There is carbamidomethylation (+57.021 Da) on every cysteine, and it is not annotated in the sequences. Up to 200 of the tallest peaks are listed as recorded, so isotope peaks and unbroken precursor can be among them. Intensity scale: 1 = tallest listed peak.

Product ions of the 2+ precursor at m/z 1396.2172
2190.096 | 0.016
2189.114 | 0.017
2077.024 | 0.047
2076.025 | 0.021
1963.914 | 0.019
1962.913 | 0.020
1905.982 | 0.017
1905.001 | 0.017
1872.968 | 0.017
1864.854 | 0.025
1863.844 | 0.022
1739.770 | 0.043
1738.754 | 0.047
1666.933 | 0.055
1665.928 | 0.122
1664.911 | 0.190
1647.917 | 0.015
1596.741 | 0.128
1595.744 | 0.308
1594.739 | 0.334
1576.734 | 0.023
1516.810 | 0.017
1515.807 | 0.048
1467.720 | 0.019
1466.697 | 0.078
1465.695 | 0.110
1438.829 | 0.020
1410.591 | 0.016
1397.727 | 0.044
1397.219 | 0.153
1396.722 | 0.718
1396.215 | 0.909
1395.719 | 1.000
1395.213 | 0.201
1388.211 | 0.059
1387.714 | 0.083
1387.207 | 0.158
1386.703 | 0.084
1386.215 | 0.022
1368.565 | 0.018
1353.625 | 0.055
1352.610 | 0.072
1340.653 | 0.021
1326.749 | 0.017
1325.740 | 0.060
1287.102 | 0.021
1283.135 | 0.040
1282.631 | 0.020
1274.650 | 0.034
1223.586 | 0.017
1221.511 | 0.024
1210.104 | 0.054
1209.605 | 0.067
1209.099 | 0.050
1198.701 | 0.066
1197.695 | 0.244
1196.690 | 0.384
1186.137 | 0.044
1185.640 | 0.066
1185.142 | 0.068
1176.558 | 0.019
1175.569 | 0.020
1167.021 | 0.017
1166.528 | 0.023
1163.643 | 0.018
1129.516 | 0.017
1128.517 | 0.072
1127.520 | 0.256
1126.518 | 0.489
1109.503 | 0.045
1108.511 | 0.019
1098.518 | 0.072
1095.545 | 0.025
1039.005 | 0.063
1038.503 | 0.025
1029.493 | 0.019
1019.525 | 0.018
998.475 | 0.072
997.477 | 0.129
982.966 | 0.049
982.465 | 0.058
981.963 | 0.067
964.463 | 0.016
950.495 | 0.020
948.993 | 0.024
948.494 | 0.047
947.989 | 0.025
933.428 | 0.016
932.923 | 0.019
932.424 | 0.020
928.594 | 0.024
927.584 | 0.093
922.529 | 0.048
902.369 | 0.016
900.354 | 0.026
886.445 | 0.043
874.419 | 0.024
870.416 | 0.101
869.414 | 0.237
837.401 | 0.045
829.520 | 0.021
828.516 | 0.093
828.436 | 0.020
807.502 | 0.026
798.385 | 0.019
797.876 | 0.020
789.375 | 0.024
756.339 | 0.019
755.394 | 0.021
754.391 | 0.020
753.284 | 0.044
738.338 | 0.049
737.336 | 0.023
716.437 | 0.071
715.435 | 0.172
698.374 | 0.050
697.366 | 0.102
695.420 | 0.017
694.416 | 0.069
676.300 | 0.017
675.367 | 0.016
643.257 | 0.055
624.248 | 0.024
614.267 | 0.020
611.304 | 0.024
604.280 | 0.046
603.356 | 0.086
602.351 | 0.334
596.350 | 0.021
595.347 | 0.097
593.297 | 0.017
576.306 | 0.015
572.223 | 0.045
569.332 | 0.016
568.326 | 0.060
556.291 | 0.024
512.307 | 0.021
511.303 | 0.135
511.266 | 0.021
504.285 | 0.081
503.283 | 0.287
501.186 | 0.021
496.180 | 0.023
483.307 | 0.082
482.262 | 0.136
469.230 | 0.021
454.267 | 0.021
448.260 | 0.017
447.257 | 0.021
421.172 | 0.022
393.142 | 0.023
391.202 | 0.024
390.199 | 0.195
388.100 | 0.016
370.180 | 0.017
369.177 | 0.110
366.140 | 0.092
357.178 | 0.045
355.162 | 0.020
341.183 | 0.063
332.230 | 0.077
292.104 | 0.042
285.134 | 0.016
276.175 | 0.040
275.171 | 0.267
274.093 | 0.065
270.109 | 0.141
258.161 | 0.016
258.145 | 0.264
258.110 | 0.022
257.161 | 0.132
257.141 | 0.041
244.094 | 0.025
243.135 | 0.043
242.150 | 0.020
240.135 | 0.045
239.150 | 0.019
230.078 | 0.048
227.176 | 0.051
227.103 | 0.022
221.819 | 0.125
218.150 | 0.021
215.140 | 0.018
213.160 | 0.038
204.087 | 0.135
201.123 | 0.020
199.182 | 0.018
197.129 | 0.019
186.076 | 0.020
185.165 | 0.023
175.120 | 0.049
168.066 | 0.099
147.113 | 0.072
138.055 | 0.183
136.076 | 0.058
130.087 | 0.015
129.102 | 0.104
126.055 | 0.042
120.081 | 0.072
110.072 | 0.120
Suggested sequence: ILFHGEGDQEPELEPGDVIIVLDQK selected as M+1 [fairly confident, 90%]
Modifications: none
Molecular formula: C125H196N30O42
Theoretical neutral mass: 2789.4123 Da
Explained intensity: 78%
Species: Homo sapiens
Peak labels: 147.113 y1, 275.171 y2, 390.199 y3, 503.283 y4, 602.351 y5, 715.435 y6, 828.516 y7, 927.584 y8, 1196.690 y11, 1325.740 y12, 1438.829 y13, 1664.911 y15, 1209.099 y22^2, 1282.631 y23^2, 227.176 b2, 511.303 b4, 568.326 b5, 697.366 b6, 754.391 b7, 869.414 b8, 997.477 b9, 1126.518 b10, 1352.610 b12, 1465.695 b13, 1594.739 b14, 797.876 b14^2, 1863.844 b17, 932.424 b17^2, 1962.913 b18, 981.963 b18^2, 1038.503 b19^2, 129.102 y1-H2O, 130.087 y1-NH3, 257.161 y2-H2O, 258.145 y2-NH3, 1905.001 y17-NH3, 2077.024 y19-NH3, 1108.511 b10-H2O, 1109.503 b10-NH3, 1576.734 b14-H2O, 837.401 b15-H2O^2, 1029.493 b19-H2O^2, 199.182 a2, 483.307 a4, 1098.518 a10, 1386.703 precursor-H2O^2, 1387.207 precursor-NH3^2, 1395.719 precursor^2, 185.165 int. VI-CO, 213.160 int. VI, 215.140 int. EL-CO, 227.103 int. EP, 243.135 int. EL, 244.094 int. DQ, 257.141 int. FH-CO, 258.110 int. QE, 270.109 int. PGD, 285.134 int. FH, 355.162 int. QEP, 357.178 int. LDQ, 369.177 int. PGDV, 469.230 int. EPEL, 482.262 int. PGDVI, 595.347 int. PGDVII, 110.072 Imm-H, 120.081 Imm-F, 276.175 y2 13C, 370.180 int. PGDV 13C, 391.202 y3 13C, 504.285 y4 13C, 512.307 b4 13C, 569.332 b5 13C, 596.350 int. PGDVII 13C, 603.356 y5 13C, 698.374 b6 13C, 716.437 y6 13C, 755.394 b7 13C, 798.385 b14^2 13C, 829.520 y7 13C, 870.416 b8 13C, 928.594 y8 13C, 932.923 b17^2 13C, 933.428 b17^2 13C2, 982.465 b18^2 13C, 982.966 b18^2 13C2, 998.475 b9 13C, 1039.005 b19^2 13C, 1127.520 b10 13C, 1128.517 b10 13C2, 1129.516 b10 13C3, 1197.695 y11 13C, 1198.701 y11 13C2, 1209.605 y22^2 13C, 1210.104 y22^2 13C2, 1283.135 y23^2 13C, 1326.749 y12 13C, 1387.714 precursor-NH3^2 13C, 1388.211 precursor-NH3^2 13C2, 1396.215 precursor^2 13C, 1396.722 precursor^2 13C2, 1397.219 precursor^2 13C3, 1466.697 b13 13C, 1595.744 b14 13C, 1596.741 b14 13C2, 1665.928 y15 13C, 1666.933 y15 13C2, 1864.854 b17 13C, 1963.914 b18 13C

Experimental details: organism=Homo sapiens. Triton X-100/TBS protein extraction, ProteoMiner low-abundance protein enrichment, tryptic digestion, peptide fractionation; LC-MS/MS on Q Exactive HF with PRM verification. Conditions of this sample: material: kidney tissue; method: LC-MS/MS, Q Exactive HF. Proteolysis: trypsin. Peptides were fragmented with HCD.